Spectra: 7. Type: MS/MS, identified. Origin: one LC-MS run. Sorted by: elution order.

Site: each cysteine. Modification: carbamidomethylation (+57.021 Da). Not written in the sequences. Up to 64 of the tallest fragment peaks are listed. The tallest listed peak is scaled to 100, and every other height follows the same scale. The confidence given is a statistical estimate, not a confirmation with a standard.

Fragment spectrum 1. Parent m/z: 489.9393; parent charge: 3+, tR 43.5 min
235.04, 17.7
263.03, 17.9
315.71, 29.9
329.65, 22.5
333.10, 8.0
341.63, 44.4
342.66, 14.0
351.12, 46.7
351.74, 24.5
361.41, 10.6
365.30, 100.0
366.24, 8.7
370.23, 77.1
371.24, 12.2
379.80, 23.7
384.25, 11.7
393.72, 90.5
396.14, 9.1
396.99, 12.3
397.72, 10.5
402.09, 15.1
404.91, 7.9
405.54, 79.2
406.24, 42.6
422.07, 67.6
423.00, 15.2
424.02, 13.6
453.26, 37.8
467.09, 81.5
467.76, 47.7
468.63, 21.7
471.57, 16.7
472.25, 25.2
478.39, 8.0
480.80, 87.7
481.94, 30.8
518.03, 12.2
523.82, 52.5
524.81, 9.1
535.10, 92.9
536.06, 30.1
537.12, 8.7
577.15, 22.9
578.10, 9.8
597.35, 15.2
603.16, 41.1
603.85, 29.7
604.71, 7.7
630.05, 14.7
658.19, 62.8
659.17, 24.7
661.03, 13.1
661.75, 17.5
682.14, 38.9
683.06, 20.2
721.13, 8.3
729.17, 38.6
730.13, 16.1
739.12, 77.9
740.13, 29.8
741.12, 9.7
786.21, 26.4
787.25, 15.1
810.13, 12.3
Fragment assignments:
- b2, 263.03
- b6^2, 329.65
- y5^2, 341.63
- b7^2, 365.30
- y6^2, 370.23
- b8^2, 393.72
- y3-NH3, 404.91
- y7^2, 405.54
- y3, 422.07
- y3 M+1, 423.00
- b9^2, 467.09
- y4-NH3, 518.03
- b10^2, 523.82
- y4, 535.10
- y4 M+1, 536.06
- b11^2, 597.35
- y11^2, 603.16
- b6, 658.19
- b6 M+1, 659.17
- y5, 682.14
- y5 M+1, 683.06
- b7, 729.17
- b7 M+1, 730.13
- y6, 739.12
- y6 M+1, 740.13
- b8, 786.21
- b8 M+1, 787.25
- y7, 810.13
Peptide candidates:
1. YVKPAVAGFLM(+15.99)QK (0.99)

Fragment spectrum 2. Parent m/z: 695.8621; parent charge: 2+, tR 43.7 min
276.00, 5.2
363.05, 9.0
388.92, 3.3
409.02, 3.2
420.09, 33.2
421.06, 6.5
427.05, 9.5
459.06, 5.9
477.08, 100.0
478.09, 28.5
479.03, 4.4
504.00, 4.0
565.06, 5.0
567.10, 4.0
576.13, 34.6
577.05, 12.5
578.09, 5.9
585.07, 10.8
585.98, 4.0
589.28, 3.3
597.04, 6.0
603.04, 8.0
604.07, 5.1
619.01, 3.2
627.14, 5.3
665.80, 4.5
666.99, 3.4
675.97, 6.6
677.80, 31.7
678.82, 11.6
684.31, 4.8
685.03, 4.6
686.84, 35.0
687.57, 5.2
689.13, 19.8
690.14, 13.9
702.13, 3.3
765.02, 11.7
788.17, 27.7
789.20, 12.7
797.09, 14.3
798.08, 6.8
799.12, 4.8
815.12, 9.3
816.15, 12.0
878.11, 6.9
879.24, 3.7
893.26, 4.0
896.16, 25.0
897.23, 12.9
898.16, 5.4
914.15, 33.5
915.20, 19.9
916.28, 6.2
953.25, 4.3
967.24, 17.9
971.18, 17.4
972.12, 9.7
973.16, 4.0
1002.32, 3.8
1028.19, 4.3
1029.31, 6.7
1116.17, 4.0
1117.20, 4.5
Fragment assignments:
- y2, 276.00
- y3, 363.05
- b4, 388.92
- y4, 420.09
- y4 M+1, 421.06
- y5-H2O, 459.06
- y5, 477.08
- y5 M+1, 478.09
- b5, 504.00
- y6, 576.13
- y6 M+1, 577.05
- b6-H2O, 585.07
- b6-H2O M+1, 585.98
- b6, 603.04
- parent-H2O^2, 686.84
- y7, 689.13
- b7, 702.13
- y8, 788.17
- y8 M+1, 789.20
- b8-H2O, 797.09
- b8-H2O M+1, 798.08
- b8, 815.12
- b9-H2O, 896.16
- b9-H2O M+1, 897.23
- b9, 914.15
- b9 M+1, 915.20
- b10-H2O, 953.25
- b10, 971.18
- b10 M+1, 972.12
- y10, 1002.32
- b11, 1028.19
- y11, 1117.20
Peptide candidates:
1. SSVDDVVLVGGSTR (0.99)

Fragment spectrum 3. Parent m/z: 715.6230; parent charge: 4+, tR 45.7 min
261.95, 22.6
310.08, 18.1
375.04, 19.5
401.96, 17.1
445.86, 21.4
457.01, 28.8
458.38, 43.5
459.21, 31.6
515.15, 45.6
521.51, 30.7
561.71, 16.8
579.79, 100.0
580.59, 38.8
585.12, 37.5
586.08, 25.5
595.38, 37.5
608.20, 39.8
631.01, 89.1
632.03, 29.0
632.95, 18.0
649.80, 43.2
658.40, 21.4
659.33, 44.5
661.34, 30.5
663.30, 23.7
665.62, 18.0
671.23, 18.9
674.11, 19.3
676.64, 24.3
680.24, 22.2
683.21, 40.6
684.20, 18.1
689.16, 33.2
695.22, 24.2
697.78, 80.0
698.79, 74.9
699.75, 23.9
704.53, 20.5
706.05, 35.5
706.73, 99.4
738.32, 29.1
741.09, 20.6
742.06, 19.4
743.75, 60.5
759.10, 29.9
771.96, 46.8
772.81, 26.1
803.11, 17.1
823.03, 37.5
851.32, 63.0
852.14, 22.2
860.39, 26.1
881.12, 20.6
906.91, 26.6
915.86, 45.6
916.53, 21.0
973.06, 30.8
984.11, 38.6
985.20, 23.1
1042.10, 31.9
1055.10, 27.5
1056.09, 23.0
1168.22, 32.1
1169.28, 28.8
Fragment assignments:
- b14^3 or b9^2, 515.15
- b10^2, 579.79
- y11^2, 595.38
- y12^2 or b12^2, 659.33
- b14^2, 771.96
- y15^2, 823.03
- y16^2, 851.32
- y17^2, 915.86
- b8, 916.53
Peptide candidates:
1. SLNDHHVLLEGTLLKPNM(+15.99)VTPGSENK (0.90)

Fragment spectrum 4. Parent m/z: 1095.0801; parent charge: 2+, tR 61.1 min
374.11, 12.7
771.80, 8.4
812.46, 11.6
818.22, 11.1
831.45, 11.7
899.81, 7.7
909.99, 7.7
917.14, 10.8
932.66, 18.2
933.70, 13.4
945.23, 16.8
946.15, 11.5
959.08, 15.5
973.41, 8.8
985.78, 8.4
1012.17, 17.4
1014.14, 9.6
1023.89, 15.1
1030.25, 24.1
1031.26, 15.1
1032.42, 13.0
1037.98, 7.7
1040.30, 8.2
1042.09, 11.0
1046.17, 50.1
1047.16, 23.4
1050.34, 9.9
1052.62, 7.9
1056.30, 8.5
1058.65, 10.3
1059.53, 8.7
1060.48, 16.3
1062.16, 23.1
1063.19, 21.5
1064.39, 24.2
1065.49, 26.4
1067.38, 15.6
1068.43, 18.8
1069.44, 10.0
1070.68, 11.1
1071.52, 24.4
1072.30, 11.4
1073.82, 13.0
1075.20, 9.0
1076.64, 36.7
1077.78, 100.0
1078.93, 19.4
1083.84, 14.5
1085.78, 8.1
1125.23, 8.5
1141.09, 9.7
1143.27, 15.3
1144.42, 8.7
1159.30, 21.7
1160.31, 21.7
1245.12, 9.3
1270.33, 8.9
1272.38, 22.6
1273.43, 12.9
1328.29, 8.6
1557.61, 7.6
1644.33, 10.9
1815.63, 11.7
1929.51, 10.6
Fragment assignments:
- y3, 374.11
- b8, 818.22
- y18-H2O^2, 899.81
- b9, 917.14
- y9, 945.23
- y9 M+1, 946.15
- b10-H2O, 1012.17
- b10, 1030.25
- b10 M+1, 1031.26
- y10, 1046.17
- y10 M+1, 1047.16
- parent-H2O^2, 1085.78
- b11-H2O, 1125.23
- b11, 1143.27
- b11 M+1, 1144.42
- y11, 1159.30
- y12, 1272.38
- y12 M+1, 1273.43
- y15, 1557.61
- b18, 1815.63
Peptide candidates:
1. MIQTASGEVIITNDGATILNK (0.90)

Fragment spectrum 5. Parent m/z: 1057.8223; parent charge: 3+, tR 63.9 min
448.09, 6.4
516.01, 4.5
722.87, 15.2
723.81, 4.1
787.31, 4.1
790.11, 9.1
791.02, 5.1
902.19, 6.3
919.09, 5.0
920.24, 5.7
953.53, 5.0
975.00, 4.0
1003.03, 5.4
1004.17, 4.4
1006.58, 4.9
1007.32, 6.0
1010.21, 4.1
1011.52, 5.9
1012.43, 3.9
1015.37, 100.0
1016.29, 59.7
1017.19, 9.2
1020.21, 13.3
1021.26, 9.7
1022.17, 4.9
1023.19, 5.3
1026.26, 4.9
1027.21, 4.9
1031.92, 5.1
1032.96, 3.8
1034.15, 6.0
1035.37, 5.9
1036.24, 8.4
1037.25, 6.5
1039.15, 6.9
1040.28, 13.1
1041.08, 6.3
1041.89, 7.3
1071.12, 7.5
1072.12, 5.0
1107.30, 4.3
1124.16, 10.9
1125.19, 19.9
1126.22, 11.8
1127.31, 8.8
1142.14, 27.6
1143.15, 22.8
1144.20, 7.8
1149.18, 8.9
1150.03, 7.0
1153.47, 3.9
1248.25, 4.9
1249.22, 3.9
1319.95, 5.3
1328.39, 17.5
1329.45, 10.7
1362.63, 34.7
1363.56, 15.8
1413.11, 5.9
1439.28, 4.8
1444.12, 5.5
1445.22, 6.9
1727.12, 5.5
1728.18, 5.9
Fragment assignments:
- y4, 448.09
- b5, 516.01
- y13^2, 722.87
- y14^2, 787.31
- y7, 790.11
- y7 M+1, 791.02
- y8, 919.09
- y18^2, 1015.37
- y9, 1020.21
- y9 M+1, 1021.26
- b10, 1071.12
- b10 M+1, 1072.12
- y20^2, 1107.30
- b11-H2O, 1124.16
- b11-NH3, 1125.19
- b11-NH3 M+1, 1126.22
- b11, 1142.14
- b11 M+1, 1143.15
- y10, 1149.18
- y10 M+1, 1150.03
- y11, 1248.25
- y11 M+1, 1249.22
- y24^2, 1328.39
- b25^2, 1362.63
- b26^2, 1413.11
Peptide candidates:
1. GNWGTPTDEIAPETEEPVVETEENVTAEK (0.90)

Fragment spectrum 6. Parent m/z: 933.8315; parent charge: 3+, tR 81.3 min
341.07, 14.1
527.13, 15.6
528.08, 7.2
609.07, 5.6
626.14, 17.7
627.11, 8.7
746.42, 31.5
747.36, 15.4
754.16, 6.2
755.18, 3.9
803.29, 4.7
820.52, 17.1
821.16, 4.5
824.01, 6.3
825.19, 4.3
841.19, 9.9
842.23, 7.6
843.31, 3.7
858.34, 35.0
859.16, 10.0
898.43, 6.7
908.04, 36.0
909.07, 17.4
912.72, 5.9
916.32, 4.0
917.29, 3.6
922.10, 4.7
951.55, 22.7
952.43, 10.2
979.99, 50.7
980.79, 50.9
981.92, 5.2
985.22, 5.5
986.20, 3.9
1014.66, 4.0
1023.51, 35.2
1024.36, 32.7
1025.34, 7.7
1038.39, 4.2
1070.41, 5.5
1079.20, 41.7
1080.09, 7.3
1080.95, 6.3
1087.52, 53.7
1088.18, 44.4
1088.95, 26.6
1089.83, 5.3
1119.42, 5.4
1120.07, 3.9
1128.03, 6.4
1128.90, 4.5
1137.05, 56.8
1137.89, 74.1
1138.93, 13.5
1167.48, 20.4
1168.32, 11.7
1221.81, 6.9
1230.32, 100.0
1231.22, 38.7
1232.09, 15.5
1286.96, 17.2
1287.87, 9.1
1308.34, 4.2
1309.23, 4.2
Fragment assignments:
- b3, 341.07
- b4, 527.13
- b4 M+1, 528.08
- b5, 626.14
- b5 M+1, 627.11
- y12^2, 746.42
- b6, 754.16
- b6 M+1, 755.18
- y21^3, 820.52
- b7, 841.19
- y22^3, 858.34
- b8, 898.43
- y15^2, 908.04
- y16^2, 951.55
- y17^2, 979.99
- b9, 985.22
- b9 M+1, 986.20
- y18^2, 1023.51
- y19^2, 1087.52
- y20^2, 1137.05
- a11, 1167.48
- y21^2, 1230.32
- y22^2, 1286.96
Peptide candidates:
1. NLLWVQSGSPLIPLSEFREPEIM(+15.99)K (0.90)

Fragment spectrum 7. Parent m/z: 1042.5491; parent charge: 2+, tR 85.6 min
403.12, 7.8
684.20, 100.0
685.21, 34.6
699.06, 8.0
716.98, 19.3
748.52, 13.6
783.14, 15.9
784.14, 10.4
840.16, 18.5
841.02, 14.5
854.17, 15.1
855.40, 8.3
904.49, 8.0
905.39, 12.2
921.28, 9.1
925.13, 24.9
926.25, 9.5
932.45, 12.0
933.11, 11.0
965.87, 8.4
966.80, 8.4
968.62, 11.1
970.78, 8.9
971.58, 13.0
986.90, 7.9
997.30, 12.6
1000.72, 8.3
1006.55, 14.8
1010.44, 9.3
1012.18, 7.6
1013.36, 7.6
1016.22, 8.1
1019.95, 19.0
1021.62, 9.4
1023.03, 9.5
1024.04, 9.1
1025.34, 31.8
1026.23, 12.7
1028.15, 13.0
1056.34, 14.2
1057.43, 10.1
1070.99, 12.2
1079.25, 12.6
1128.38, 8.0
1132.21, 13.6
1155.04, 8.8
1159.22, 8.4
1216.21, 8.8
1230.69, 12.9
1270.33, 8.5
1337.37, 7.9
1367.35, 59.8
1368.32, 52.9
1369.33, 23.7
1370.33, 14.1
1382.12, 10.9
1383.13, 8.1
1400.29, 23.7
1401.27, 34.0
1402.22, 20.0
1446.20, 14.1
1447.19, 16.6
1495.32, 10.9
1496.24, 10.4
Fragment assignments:
- y3, 403.12
- y6 or y13^2, 684.20
- b7-H2O, 699.06
- b7, 716.98
- y7, 783.14
- y7 M+1, 784.14
- y8, 854.17
- y9, 925.13
- y9 M+1, 926.25
- b10, 1028.15
- y10, 1056.34
- y10 M+1, 1057.43
- b11, 1159.22
- y12, 1270.33
- y13, 1367.35
- y13 M+1, 1368.32
- b14, 1400.29
Peptide candidates:
1. GDATMLQPTLMAAVPAILDR (0.99)

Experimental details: Proteins were proteolysed with trypsin. These are CID spectra. Fragment masses are of low resolution, good to about 0.5 m/z.